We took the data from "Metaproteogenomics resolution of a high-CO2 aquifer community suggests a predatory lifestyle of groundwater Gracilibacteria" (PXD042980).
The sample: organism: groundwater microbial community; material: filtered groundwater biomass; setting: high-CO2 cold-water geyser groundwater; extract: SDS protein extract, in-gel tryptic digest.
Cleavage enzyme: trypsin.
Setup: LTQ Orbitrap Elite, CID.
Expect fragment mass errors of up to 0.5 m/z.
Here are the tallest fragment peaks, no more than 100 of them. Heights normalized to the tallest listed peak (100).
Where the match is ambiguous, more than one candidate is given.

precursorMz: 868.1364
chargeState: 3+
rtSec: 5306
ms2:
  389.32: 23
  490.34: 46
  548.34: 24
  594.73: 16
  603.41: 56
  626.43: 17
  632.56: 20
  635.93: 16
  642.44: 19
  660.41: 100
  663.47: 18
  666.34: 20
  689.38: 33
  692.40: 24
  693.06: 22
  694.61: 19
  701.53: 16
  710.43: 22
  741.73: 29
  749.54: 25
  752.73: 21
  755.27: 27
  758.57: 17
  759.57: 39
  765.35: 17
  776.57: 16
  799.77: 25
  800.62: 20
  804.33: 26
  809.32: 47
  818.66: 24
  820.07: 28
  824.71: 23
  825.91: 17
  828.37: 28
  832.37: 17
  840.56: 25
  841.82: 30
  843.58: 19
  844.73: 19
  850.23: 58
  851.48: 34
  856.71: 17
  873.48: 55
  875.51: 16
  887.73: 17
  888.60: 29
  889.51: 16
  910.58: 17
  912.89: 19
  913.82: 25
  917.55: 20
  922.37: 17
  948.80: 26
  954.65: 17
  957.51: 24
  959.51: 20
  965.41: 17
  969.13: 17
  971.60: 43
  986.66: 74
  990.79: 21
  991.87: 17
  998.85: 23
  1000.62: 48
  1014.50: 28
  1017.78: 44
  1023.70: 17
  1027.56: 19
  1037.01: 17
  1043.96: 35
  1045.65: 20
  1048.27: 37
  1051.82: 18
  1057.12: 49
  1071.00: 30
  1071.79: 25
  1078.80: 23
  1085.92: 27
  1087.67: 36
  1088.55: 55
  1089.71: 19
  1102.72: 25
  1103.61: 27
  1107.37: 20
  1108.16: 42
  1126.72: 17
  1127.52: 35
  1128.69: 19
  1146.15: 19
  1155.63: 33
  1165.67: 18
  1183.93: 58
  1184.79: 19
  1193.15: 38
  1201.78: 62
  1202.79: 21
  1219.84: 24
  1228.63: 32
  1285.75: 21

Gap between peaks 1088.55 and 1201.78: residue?
Here the gap is 113.23, a match for leucine or isoleucine (L/I) with its residue mass of 113.08.

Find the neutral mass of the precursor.
Evaluating 3 × (m/z − 1.00728) gives 2601.387 Da.

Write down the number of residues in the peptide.
A total of 25 residues.

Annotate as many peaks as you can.
* 389.32 = y3
* 490.34 = y4
* 603.41 = y5
* 660.41 = y6
* 759.57 = y7
* 888.60 = y8
* 1017.78 = y9
* 1088.55 = y10
* 1201.78 = y11
* 809.32 = y16(2+)
* 1193.15 = y23(2+)
* 689.38 = b6
* 873.48 = b8
* 986.66 = b9
* 1087.67 = b10
* 1000.62 = b20(2+)
* 1057.12 = b21(2+)
* 1228.63 = b24(2+)
* 1048.27 = b21-H2O(2+)
* 548.34 = a5
* 701.53 = y13(2+) or b14(2+)
* 922.37 = y18(2+) or b18(2+)
* 889.51 = y8 13C
* 1089.71 = y10 13C
* 1202.79 = y11 13C

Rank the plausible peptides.
AM[+15.9949]LEDIAILTGGTVIAEEVGLTLEK
Conf.: very strong
Lower-ranked matches: nothing close

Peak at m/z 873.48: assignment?
m/z 873.48 corresponds to b8, i.e. the first 8 residues (AMLEDIAI), charge 1+.